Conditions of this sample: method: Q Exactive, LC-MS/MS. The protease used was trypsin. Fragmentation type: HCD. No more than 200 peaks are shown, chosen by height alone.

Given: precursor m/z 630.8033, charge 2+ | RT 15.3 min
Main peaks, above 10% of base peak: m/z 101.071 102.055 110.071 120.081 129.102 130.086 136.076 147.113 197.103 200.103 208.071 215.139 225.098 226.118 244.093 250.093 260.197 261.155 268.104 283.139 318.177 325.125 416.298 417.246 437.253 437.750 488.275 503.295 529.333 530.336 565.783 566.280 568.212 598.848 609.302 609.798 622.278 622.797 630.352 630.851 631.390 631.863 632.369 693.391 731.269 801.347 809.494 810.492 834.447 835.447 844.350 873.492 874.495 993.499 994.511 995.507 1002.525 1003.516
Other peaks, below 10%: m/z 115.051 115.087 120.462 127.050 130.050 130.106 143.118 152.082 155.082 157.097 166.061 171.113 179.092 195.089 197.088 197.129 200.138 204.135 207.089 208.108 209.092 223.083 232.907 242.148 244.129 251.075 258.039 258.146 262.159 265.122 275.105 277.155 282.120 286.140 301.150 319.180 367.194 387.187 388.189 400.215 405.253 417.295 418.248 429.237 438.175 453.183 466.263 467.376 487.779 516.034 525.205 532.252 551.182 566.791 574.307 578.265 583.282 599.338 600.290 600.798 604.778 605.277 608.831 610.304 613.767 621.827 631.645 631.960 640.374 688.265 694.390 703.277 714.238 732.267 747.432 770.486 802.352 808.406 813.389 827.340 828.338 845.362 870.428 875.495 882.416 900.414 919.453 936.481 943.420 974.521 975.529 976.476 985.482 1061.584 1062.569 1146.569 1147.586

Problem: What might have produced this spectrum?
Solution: [Carbamyl]-SHGQDYLVGNK
Match confidence: confident

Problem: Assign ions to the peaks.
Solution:
147.113 y1 +K
261.155 y2 +N
318.177 y3 +G
417.246 y4 +V
530.336 y5 +L
693.391 y6 +Y
936.481 y8 +QD
993.499 y9 +G
565.783 y10++ +H
268.104 b2 +[Carbamyl]-SH
325.125 b3 +G
453.183 b4 +Q
568.212 b5 +D
731.269 b6 +Y
844.350 b7 +L
943.420 b8 +V
129.102 y1-H2O
130.086 y1-NH3
244.129 y2-NH3
301.150 y3-NH3
400.215 y4-NH3
919.453 y8-NH3
976.476 y9-NH3
250.093 b2-H2O
551.182 b5-NH3
714.238 b6-NH3
827.340 b7-NH3
703.277 a6
157.097 VG internal
195.089 HG internal
244.093 QD internal
277.155 YL internal
438.175 HGQD internal
101.071 imm Q
110.071 imm H
136.076 imm Y
130.106 y1-H2O isotope
262.159 y2 isotope
319.180 y3 isotope
418.248 y4 isotope
566.280 y10++ isotope
694.390 y6 isotope
732.267 b6 isotope
828.338 b7-NH3 isotope
994.511 y9 isotope
995.507 y9 2nd isotope

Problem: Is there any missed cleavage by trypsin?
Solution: Missed cleavages: none.

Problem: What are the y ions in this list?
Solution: y1, y2, y3, y4, y5, y6, y8, y9 and y10.

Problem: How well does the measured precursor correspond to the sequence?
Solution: The m/z should be 630.8020 in theory, so the error is +2.0 ppm.